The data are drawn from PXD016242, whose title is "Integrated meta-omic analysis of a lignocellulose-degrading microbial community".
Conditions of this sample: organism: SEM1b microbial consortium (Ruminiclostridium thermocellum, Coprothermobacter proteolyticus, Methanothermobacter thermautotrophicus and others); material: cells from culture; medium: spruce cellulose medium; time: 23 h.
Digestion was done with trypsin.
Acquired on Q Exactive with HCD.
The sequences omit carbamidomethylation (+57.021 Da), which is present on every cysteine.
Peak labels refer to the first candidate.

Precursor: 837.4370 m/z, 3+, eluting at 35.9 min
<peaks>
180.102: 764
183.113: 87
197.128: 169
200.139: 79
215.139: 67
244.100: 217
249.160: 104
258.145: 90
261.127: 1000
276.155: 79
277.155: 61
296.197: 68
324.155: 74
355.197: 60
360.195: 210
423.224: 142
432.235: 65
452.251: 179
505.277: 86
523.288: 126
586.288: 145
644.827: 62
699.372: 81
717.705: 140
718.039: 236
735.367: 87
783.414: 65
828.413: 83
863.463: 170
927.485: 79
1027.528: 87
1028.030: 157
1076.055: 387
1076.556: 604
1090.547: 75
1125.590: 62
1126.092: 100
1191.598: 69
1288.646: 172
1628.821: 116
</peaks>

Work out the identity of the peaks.
y2 at 276.16, y3 at 423.22, y4 at 586.29, y5 at 699.37, y6 at 828.41, y7 at 927.49, y8 at 1090.55, y9 at 1191.60, y10 at 1288.65, y10^2+ at 644.83, y13 at 1628.82, y17^2+ at 1027.53, y18^2+ at 1076.06, y18^3+ at 717.71, y19^2+ at 1125.59, b2 at 261.13, b3 at 360.20, y2-H2O at 258.15, b2-CH4SO at 197.13, b3-CH4SO at 296.20, internal KA at 200.14, internal IY-CO at 249.16, internal IY at 277.16, internal PPE at 324.16, internal PEK at 355.20, internal PPEK at 452.25, internal PPEKA at 523.29, y18^3+ 13C at 718.04, y17^2+ 13C at 1028.03, y18^2+ 13C at 1076.56, y19^2+ 13C at 1126.09

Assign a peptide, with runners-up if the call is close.
LM[Oxidation]VPPEKAPDKPTYVEIYFEK 99%